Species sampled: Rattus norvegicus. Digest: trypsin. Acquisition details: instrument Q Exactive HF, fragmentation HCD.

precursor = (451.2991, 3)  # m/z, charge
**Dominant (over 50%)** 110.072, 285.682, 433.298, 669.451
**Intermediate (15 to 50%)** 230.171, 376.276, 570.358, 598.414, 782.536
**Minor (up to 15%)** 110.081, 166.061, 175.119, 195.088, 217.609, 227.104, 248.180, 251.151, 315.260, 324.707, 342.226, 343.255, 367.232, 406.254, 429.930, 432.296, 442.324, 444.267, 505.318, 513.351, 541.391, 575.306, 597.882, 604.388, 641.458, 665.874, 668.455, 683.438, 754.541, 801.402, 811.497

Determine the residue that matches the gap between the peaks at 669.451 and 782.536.
The match is leucine or isoleucine (L/I): gap 113.085, residue mass 113.084.

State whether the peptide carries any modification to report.
Yes, record a TMT 6/10/11-plex tag on the N-terminus and a TMT 6/10/11-plex tag on K9.

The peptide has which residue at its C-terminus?
Lysine, i.e. K.

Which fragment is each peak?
[(376.276, "y1 +K[TMT6plex]"), (433.298, "y2 +G"), (570.358, "y3 +H"), (285.682, "y3²⁺"), (683.438, "y4 +L"), (342.226, "y4²⁺"), (811.497, "y6 +GA"), (406.254, "y6²⁺"), (505.318, "y8²⁺ +VV"), (343.255, "b1 +[TMT6plex]-L"), (442.324, "b2 +V"), (541.391, "b3 +V"), (598.414, "b4 +G"), (669.451, "b5 +A"), (782.536, "b6 +L"), (315.260, "a1"), (641.458, "a5"), (754.541, "a6"), (195.088, "int. HG"), (251.151, "int. LH"), (110.072, "H immonium"), (230.171, "whole tag")]

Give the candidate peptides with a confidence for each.
[TMT6plex]-LVVGALHGK[TMT6plex] - very high, 99%

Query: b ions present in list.
b1, b2, b3, b4, b5 and b6.

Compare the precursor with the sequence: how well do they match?
Since the calculated m/z is 451.2990, the error works out to +0.1 ppm.

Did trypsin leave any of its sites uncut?
Zero missed sites.

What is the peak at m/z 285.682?
m/z 285.682: y3²⁺, the last 3 residues (HGK), charge 2+.